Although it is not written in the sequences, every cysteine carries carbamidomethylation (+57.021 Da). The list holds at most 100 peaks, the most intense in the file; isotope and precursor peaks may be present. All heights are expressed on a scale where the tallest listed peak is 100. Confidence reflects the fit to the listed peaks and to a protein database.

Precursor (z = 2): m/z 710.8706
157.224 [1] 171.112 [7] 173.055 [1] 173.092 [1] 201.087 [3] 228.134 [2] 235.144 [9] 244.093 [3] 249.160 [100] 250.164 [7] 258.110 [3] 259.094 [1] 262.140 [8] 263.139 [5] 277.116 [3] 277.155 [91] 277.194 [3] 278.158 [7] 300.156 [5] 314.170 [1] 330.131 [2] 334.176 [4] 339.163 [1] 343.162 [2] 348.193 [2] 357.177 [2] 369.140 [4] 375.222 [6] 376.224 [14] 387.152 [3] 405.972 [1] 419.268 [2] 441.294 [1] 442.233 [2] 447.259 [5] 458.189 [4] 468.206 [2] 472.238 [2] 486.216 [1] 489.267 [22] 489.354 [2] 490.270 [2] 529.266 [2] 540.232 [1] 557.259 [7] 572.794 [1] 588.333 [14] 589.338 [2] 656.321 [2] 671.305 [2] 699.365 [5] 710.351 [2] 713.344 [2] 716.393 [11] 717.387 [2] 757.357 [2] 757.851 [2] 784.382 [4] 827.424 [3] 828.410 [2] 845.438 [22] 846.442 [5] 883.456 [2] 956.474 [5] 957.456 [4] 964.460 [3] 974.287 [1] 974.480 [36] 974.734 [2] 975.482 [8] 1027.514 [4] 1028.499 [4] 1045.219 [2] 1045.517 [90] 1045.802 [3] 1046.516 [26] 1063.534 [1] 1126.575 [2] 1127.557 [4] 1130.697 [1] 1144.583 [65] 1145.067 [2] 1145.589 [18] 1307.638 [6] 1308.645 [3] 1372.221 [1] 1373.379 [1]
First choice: LYVAEEQVNLDK (99%)
Mods: none
Precursor error: +1.5 ppm
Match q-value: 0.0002
Protein: RNA helicase (RvY_00717-1, A0A1D1UDR6)
Location: 463-474
Species: Ramazzottius varieornatus
Explained peaks: 262.140 is y2, 375.222 is y3, 489.267 is y4, 588.333 is y5, 716.393 is y6, 845.438 is y7, 974.480 is y8, 1045.517 is y9, 1144.583 is y10, 572.794 is y10^2, 1307.638 is y11, 277.155 is b2, 376.224 is b3, 447.259 is b4, 472.238 is y4-NH3, 699.365 is y6-NH3, 827.424 is y7-H2O, 828.410 is y7-NH3, 956.474 is y8-H2O, 957.456 is y8-NH3, 1027.514 is y9-H2O, 1126.575 is y10-H2O, 1127.557 is y10-NH3, 1028.499 is b9-H2O, 249.160 is a2, 419.268 is a4, 171.112 is int(VA), 173.092 is int(AE-CO), 201.087 is int(AE), 228.134 is int(QV), 235.144 is int(YV-CO), 258.110 is int(EQ), 259.094 is int(EE), 263.139 is int(YV), 300.156 is int(VAE), 330.131 is int(AEE), 334.176 is int(YVA), 343.162 is int(NLD), 357.177 is int(EQV), 369.140 is int(EEQ-H2O), 387.152 is int(EEQ), 458.189 is int(AEEQ), 486.216 is int(EEQV), 250.164 is a2 isotope, 278.158 is b2 isotope, 490.270 is y4 isotope, 589.338 is y5 isotope, 846.442 is y7 isotope, 975.482 is y8 isotope, 1046.516 is y9 isotope, 1145.589 is y10 isotope, 1308.645 is y11 isotope

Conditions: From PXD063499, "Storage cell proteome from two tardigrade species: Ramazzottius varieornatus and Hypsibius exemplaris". Species in the dataset: Ramazzottius varieornatus and Hypsibius exemplaris. Experimental condition: material: storage cells; treatment: starved 48 h. Enzyme: trypsin. Acquired on Orbitrap Exploris 480 with HCD.